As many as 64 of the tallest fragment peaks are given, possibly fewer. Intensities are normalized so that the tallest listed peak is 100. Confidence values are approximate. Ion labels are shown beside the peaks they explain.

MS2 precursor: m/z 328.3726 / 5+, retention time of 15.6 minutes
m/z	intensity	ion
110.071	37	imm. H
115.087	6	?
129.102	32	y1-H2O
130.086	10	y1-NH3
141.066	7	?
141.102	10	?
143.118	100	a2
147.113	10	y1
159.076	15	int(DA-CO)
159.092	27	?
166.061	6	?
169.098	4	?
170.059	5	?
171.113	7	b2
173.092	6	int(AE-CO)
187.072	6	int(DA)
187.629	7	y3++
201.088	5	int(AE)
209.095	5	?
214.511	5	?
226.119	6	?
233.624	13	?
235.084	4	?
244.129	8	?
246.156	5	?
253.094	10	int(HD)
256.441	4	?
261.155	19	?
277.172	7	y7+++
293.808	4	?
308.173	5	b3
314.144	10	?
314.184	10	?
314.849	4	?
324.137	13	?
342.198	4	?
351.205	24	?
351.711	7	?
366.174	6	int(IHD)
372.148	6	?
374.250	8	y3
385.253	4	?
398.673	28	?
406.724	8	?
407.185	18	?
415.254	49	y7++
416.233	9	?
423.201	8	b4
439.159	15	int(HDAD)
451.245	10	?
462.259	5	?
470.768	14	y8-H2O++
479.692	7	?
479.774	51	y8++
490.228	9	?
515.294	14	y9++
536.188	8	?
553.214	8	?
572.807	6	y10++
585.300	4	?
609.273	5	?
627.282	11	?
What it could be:
  GIHDADAEARVEARK (confidence 99%)
Mods: none
Chemical formula: C67H112N24O24
Precursor error: -0.9 ppm
Cleavages seen: 9 of 14
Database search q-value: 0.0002
Observed mass: 1636.827 Da
Order not fixed by the main ion series: G1-I2, A9-E12, A13-R14

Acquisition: Organisms in this study: Homo sapiens and Mus musculus. The sample: strain: C57BL/6; material: cerebellum; genotype: wild type; extract: whole tissue lysate (8 M urea); method: Orbitrap Exploris 480. enzyme=trypsin. Method used for fragmentation: HCD.